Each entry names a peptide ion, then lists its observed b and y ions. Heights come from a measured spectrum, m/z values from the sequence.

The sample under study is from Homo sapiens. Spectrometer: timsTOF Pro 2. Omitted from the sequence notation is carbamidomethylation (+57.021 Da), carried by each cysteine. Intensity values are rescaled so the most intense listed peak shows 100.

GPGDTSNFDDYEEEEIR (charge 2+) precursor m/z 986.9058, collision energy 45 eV
288.203 <34.1%> (y2)
327.130 <22.8%> (b4)
417.246 <30.3%> (y3)
428.178 <42.4%> (b5)
515.210 <45.2%> (b6)
629.253 <33.4%> (b7)
675.331 <100.0%> (y5)
776.321 <38.6%> (b8)
804.373 <50.7%> (y6)
891.348 <36.9%> (b9)
967.437 <43.1%> (y7)
1006.375 <23.8%> (b10)
1082.464 <3.4%> (y8)
1197.491 <42.4%> (y9)
1298.481 <34.8%> (b12)
1344.559 <10.7%> (y10)
1427.523 <36.5%> (b13)
1458.602 <13.8%> (y11)

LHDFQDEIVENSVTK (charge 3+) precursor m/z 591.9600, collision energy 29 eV
366.177 <87.4%> (b3)
434.261 <61.4%> (y4)
499.733 <49.4%> (b8++)
548.304 <65.8%> (y5)
549.267 <100.0%> (b9++)
677.346 <59.5%> (y6)
756.331 <59.5%> (b6)
776.415 <91.7%> (y7)
830.894 <54.4%> (y14++)
885.374 <55.1%> (b7)
889.499 <72.2%> (y8)
998.458 <58.8%> (b8)

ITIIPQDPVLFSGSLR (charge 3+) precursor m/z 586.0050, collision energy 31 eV
328.223 <54.9%> (b3)
519.289 <58.0%> (y5)
666.357 <100.0%> (y6)
779.441 <54.9%> (y7)
781.445 <47.5%> (b7)
878.498 <61.1%> (b8)
878.509 <30.2%> (y8)
975.562 <39.5%> (y9)
1090.589 <41.4%> (y10)
1218.648 <54.9%> (y11)

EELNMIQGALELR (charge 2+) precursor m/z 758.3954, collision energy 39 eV
259.092 <54.3%> (b2)
372.177 <3.8%> (b3)
417.246 <19.2%> (y3)
486.219 <61.1%> (b4)
530.330 <53.4%> (y4)
601.367 <21.4%> (y5)
617.260 <22.6%> (b5)
658.388 <80.8%> (y6)
786.447 <100.0%> (y7)
858.403 <23.9%> (b7)
899.531 <50.4%> (y8)
915.424 <13.2%> (b8)
1030.571 <52.6%> (y9)
1144.614 <34.2%> (y10)
1257.698 <5.1%> (y11)

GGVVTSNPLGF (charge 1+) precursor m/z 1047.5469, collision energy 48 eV
433.245 <44.0%> (y4)
547.287 <66.4%> (y5)
615.310 <72.8%> (b7)
712.362 <32.0%> (b8)
735.367 <82.4%> (y7)
825.446 <91.2%> (b9)
882.468 <100.0%> (b10)

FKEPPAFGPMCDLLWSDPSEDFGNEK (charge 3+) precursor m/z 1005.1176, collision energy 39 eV
390.198 <74.0%> (y3)
511.725 <98.0%> (y9++)
689.302 <42.8%> (b12++)
705.794 <100.0%> (y12++)
802.386 <70.1%> (b14++)
817.424 <61.7%> (b7)
838.358 <52.0%> (y7)
874.446 <48.0%> (b8)
895.426 <28.6%> (b15++)
996.455 <85.1%> (b17++)
1022.443 <47.4%> (y9)
1098.964 <73.4%> (y19++)
1137.469 <57.8%> (y10)
1172.498 <56.5%> (y20++)
1224.501 <13.6%> (y11)
1523.665 <14.3%> (y13)

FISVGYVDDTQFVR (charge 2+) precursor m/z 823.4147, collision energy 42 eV
261.160 <34.2%> (b2)
348.192 <21.9%> (b3)
650.362 <45.0%> (y5)
765.389 <26.5%> (y6)
880.416 <28.5%> (y7)
881.440 <34.2%> (b8)
979.484 <15.8%> (y8)
1142.548 <35.0%> (y9)
1199.569 <100.0%> (y10)
1298.638 <17.3%> (y11)
1385.670 <32.7%> (y12)

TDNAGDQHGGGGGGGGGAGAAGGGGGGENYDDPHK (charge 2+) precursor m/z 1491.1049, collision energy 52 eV
284.172 <36.0%> (y2)
381.224 <95.6%> (y3)
402.162 <23.6%> (b4)
459.183 <100.0%> (b5)
496.251 <45.8%> (y4)
574.210 <31.6%> (b6)
611.278 <36.0%> (y5)
702.269 <42.2%> (b7)
774.342 <27.6%> (y6)
839.328 <25.8%> (b8)
888.385 <56.4%> (y7)
896.349 <44.0%> (b9)
953.371 <37.3%> (b10)
1067.414 <30.2%> (b12)
1124.435 <4.0%> (b13)
1295.500 <22.7%> (b16)
1423.558 <19.6%> (b18)